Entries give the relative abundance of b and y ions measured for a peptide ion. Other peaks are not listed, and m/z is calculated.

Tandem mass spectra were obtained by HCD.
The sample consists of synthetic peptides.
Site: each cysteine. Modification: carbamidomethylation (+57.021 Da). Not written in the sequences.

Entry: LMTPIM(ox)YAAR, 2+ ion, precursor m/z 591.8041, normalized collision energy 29
```text
175.12=0.05 <y1+>
245.13=0.65 <b2+>
246.16=0.03 <y2+>
317.19=0.04 <y3+>
346.18=0.22 <b3+>
370.69=0.06 <y6++>
419.22=1.00 <y7++>
469.74=0.76 <y8++>
480.26=0.13 <y4+>
627.29=0.29 <y5+>
740.38=0.17 <y6+>
837.43=1.00 <y7+>
938.48=0.53 <y8+>
1069.52=0.06 <y9+>
```

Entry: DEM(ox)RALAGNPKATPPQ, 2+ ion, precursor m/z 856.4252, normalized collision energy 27
```text
147.08=0.01 <y1+>
244.13=0.10 <y2+>
341.18=1.00 <y3+>
442.23=0.09 <y4+>
635.81=0.03 <b12++>
686.34=0.06 <b13++>
732.33=0.01 <b6+>
734.39=0.03 <y14++>
734.86=0.05 <b14++>
738.41=0.04 <y7+>
783.39=0.02 <b15++>
798.91=0.04 <y15++>
803.37=0.02 <b7+>
974.44=0.06 <b9+>
1199.58=0.02 <b11+>
1270.62=0.05 <b12+>
1371.67=0.22 <b13+>
```

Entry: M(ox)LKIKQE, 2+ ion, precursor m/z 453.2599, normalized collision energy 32
```text
148.06=0.54 <y1+>
261.13=0.51 <b2+>
276.12=0.44 <y2+>
379.74=0.59 <y6++>
404.21=0.53 <y3+>
502.31=0.64 <b4+>
517.30=0.46 <y4+>
645.39=1.00 <y5+>
```

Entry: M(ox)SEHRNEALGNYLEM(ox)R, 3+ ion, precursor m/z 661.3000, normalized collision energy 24
```text
175.12=0.04 <y1+>
235.07=0.10 <b2+>
282.64=0.01 <y4++>
322.15=0.17 <y2+>
329.14=0.03 <b5++>
364.12=0.07 <b3+>
364.18=0.04 <y5++>
386.16=0.06 <b6++>
421.20=0.06 <y6++>
449.71=0.05 <y7++>
450.69=0.38 <b7++>
451.20=0.30 <y3+>
486.20=1.00 <b8++>
501.18=0.03 <b4+>
506.25=0.08 <y8++>
541.77=0.01 <y9++>
542.75=0.81 <b9++>
564.28=0.33 <y4+>
571.26=0.35 <b10++>
606.29=0.05 <y10++>
628.28=0.49 <b11++>
709.81=0.30 <b12++>
727.34=0.20 <y5+>
741.36=0.09 <y12++>
766.35=0.10 <b13++>
771.32=0.01 <b6+>
809.89=0.18 <y13++>
830.87=0.15 <b14++>
841.39=0.16 <y6+>
874.41=0.08 <y14++>
898.41=0.53 <y7+>
904.39=0.02 <b15++>
917.93=0.07 <y15++>
971.40=0.09 <b8+>
1011.49=0.15 <y8+>
1082.53=0.05 <y9+>
1084.48=0.04 <b9+>
1141.51=0.03 <b10+>
1255.55=0.01 <b11+>
```

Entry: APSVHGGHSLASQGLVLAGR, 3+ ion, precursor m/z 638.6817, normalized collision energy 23
```text
303.18=0.22 <y3+>
415.70=0.22 <b9++>
416.26=0.44 <y4+>
472.24=0.56 <b10++>
507.76=0.78 <b11++>
515.33=0.56 <y5+>
551.28=0.33 <b12++>
606.30=0.44 <b7+>
615.30=0.78 <b13++>
628.41=0.22 <y6+>
643.82=0.67 <b14++>
685.44=1.00 <y7+>
700.36=0.78 <b15++>
711.89=0.11 <y15++>
749.89=0.44 <b16++>
780.42=0.33 <y16++>
806.43=0.22 <b17++>
813.49=0.22 <y8+>
841.95=0.22 <b18++>
873.47=0.22 <y18++>
900.53=0.44 <y9+>
971.56=0.33 <y10+>
```

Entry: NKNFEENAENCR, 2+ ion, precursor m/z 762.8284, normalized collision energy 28
```text
243.15=0.08 <b2+>
335.15=0.01 <y2+>
357.19=0.05 <b3+>
449.19=0.03 <y3+>
504.26=0.03 <b4+>
578.24=0.03 <y4+>
633.30=0.02 <b5+>
649.27=0.03 <y5+>
705.81=0.06 <y11++>
762.34=0.04 <b6+>
763.32=1.00 <y6+>
892.36=0.07 <y7+>
1021.40=0.09 <y8+>
1168.47=0.12 <y9+>
1282.51=0.19 <y10+>
```

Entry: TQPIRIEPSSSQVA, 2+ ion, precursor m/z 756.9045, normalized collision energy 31
```text
189.12=0.19 <y2+>
230.11=1.00 <b2+>
317.18=0.04 <y3+>
511.79=0.02 <b9++>
555.30=0.02 <b10++>
596.35=0.07 <b5+>
598.82=0.12 <b11++>
642.35=0.03 <y12++>
662.85=0.11 <b12++>
675.33=0.15 <y7+>
709.44=0.05 <b6+>
712.38=0.10 <b13++>
838.48=0.56 <b7+>
935.53=0.03 <b8+>
1022.56=0.08 <b9+>
1073.56=0.02 <y10+>
1109.59=0.09 <b10+>
1196.63=0.20 <b11+>
1283.70=0.42 <y12+>
1324.69=0.27 <b12+>
```

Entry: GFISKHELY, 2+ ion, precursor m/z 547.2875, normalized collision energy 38
```text
182.08=0.84 <y1+>
205.10=1.00 <b2+>
295.17=0.20 <y2+>
318.18=0.13 <b3+>
335.69=0.13 <b6++>
388.70=0.08 <y6++>
400.21=0.32 <b7++>
405.21=0.09 <b4+>
445.24=0.16 <y7++>
456.75=0.06 <b8++>
533.31=0.05 <b5+>
561.27=0.90 <y4+>
670.37=0.10 <b6+>
689.36=0.24 <y5+>
776.39=0.77 <y6+>
799.41=0.63 <b7+>
889.48=0.34 <y7+>
912.49=0.06 <b8+>
```

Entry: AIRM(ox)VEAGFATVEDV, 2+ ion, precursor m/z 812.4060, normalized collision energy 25
```text
118.09=0.27 <y1+>
185.13=0.02 <b2+>
233.11=0.42 <y2+>
341.23=0.07 <b3+>
362.16=0.56 <y3+>
422.72=0.02 <b8++>
461.22=0.24 <y4+>
496.26=0.44 <b9++>
531.77=0.51 <b10++>
562.27=0.22 <y5+>
582.30=0.80 <b11++>
587.33=0.22 <b5+>
631.83=0.13 <b12++>
633.31=0.16 <y6+>
696.35=0.27 <b13++>
716.38=0.47 <b6+>
753.87=0.38 <b14++>
787.41=0.51 <b7+>
837.40=0.07 <y8+>
844.43=0.29 <b8+>
908.44=0.07 <y9+>
991.50=0.67 <b9+>
1062.54=1.00 <b10+>
1163.59=0.69 <b11+>
1262.66=0.73 <b12+>
1391.70=0.13 <b13+>
1506.73=0.04 <b14+>
```

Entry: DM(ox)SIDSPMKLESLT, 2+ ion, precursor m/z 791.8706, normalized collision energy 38
```text
120.07=0.13 <y1+>
233.15=0.13 <y2+>
263.07=1.00 <b2+>
350.10=0.49 <b3+>
463.19=0.05 <b4+>
578.21=0.03 <b5+>
665.24=0.03 <b6+>
690.40=0.07 <y6+>
821.44=0.01 <y7+>
893.34=0.03 <b8+>
918.50=0.06 <y8+>
1005.53=0.03 <y9+>
1120.56=0.03 <y10+>
1134.52=0.03 <b10+>
1263.56=0.02 <b11+>
```